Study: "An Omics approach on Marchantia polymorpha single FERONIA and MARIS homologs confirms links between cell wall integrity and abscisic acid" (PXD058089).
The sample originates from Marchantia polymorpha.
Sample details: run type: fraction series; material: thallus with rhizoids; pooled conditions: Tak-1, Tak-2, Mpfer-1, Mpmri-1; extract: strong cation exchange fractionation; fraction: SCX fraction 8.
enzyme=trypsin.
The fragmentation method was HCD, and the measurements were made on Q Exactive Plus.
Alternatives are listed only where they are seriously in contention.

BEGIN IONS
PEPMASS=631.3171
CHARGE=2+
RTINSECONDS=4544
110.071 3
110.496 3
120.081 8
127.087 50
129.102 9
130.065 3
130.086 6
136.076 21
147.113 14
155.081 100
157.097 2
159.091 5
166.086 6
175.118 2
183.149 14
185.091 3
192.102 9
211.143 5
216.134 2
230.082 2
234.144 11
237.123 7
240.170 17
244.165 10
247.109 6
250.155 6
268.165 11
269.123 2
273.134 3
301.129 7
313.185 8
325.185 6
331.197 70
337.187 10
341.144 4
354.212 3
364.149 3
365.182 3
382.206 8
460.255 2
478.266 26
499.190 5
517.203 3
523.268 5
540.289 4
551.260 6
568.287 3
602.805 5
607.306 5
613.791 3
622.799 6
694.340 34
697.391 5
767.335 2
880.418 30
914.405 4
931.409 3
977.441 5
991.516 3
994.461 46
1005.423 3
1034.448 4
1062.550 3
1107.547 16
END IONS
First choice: GPINWSEFPSK
Match probability: 99%
Mods: none
Calculated mass: 1260.6139 Da
Precursor error: +4.6 ppm
Backbone bonds with an ion: 10 of 10
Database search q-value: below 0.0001
Organism: Marchantia polymorpha
Order not shown by the fragments: none
Peaks accounted for:
120.081  imm F
127.087  a2
129.102  y1-H2O
130.086  y1-NH3
147.113  y1
155.081  b2
157.097  int(PS-CO)
159.091  imm W
183.149  int(PI-CO)
185.091  int(PS)
211.143  int(PI)
216.134  y2-H2O
234.144  y2
240.170  a3
250.155  b3-H2O
268.165  b3
273.134  int(NW-CO)
301.129  int(NW)
313.185  y3-H2O
325.185  int(PIN)
331.197  y3
354.212  a4
364.149  int(SEF)
365.182  b4-NH3
382.206  b4
460.255  y4-H2O
478.266  y4
517.203  int(NWSE)
540.289  a5
551.260  b5-NH3
568.287  b5
602.805  y10++
607.306  y5
622.799  parent-NH3++
694.340  y6
767.335  b7-NH3
880.418  y7
914.405  b8-NH3
977.441  y8-NH3
994.461  y8
1107.547  y9